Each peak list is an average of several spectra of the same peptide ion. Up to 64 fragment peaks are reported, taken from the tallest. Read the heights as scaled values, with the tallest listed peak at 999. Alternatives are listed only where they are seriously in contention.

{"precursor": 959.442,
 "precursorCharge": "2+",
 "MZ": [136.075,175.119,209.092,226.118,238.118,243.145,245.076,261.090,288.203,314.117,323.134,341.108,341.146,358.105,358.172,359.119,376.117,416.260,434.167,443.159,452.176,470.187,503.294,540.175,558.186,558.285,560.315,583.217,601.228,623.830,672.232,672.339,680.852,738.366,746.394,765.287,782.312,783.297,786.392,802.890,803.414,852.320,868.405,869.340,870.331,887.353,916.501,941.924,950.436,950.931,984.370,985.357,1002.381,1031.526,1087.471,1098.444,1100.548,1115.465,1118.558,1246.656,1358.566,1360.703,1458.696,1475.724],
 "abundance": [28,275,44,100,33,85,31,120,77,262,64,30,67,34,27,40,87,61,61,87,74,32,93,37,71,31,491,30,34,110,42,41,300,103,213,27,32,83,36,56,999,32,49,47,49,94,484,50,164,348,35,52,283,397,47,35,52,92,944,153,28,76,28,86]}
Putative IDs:
* Q(pyro)AMEDNKSDIGWGSQIR (0.99)
Calculated mass: 1916.8687 Da
Share of listed intensity explained: 91%
Organism: Escherichia coli
Peak identities: 175.119: y1, 288.203: y2, 416.260: y3, 503.294: y4, 560.315: y5, 746.394: y6, 803.414: y7, 916.501: y8, 1031.526: y9, 1118.558: y10, 1246.656: y11, 623.830: y11(2+), 1360.703: y12, 680.852: y12(2+), 1475.724: y13, 738.366: y13(2+), 802.890: y14(2+), 868.405: y15(2+), 314.117: b3, 443.159: b4, 558.186: b5, 672.232: b6, 887.353: b8, 1002.381: b9, 1115.465: b10, 1358.566: b12, 786.392: y7-NH3, 1100.548: y10-H2O, 672.339: y12-NH3(2+), 1458.696: y13-NH3, 540.175: b5-H2O, 782.312: b7-H2O, 783.297: b7-NH3, 869.340: b8-H2O, 870.331: b8-NH3, 984.370: b9-H2O, 985.357: b9-NH3, 1098.444: b10-NH3, 1087.471: a10, 950.436: precursor-H2O(2+), 950.931: precursor-NH3(2+), 243.145: int(NK), 245.076: int(ED), 261.090: int(ME), 341.108: int(EDN-H2O), 358.105: int(MED-H2O), 358.172: int(DNK), 359.119: int(EDN), 376.117: int(MED)

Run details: organism=Escherichia coli. Fragment ions were generated by HCD.